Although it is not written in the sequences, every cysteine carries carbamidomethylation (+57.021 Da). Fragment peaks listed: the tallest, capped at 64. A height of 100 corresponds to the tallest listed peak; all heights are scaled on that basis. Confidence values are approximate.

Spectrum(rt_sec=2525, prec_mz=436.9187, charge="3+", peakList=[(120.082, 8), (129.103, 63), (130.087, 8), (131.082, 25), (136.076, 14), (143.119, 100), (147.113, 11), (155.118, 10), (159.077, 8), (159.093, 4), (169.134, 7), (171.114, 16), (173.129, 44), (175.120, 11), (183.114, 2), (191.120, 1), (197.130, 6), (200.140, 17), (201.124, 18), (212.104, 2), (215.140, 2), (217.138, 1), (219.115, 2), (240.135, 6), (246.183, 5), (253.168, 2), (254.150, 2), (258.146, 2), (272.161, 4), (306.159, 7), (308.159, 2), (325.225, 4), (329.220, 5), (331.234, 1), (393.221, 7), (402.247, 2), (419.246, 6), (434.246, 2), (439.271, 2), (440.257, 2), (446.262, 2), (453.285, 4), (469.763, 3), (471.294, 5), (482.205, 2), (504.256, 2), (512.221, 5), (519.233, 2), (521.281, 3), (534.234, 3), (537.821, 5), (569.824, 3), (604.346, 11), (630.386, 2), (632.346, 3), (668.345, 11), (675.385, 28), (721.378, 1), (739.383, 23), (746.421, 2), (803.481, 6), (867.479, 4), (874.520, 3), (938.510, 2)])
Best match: GLSLAKAFQM(ox)VK - very strong
Modified residues: oxidation on M10; Theoretical neutral mass: 1307.7271 Da; Share of listed intensity explained: 60%; Bonds covered: 10 of 11; Protein's organism: Homo sapiens; Order not shown by the fragments: G1-L2
Matched peaks: [(143.119, "a(2)"), (129.103, "y(1)-H2O"), (675.385, "y(6)-CH4SO"), (739.383, "y(6)"), (171.114, "b(2)"), (147.113, "y(1)"), (604.346, "y(5)-CH4SO"), (668.345, "y(5)"), (120.082, "imm. F"), (130.087, "y(1)-NH3"), (393.221, "y(3)"), (240.135, "b(3)-H2O"), (803.481, "y(7)-CH4SO"), (329.220, "y(3)-CH4SO"), (246.183, "y(2)"), (537.821, "y(10)-CH4SO 2+"), (867.479, "y(7)"), (272.161, "internal-SLA"), (469.763, "y(8) 2+"), (569.824, "y(10) 2+"), (874.520, "y(8)-CH4SO"), (521.281, "y(4)"), (938.510, "y(8)"), (504.256, "y(4)-NH3"), (402.247, "y(7)-CH4SO 2+"), (258.146, "b(3)"), (434.246, "y(7) 2+"), (254.150, "internal-SLA-H2O")]

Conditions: Sample: Homo sapiens. Enzyme: trypsin. Fragmentation method: HCD.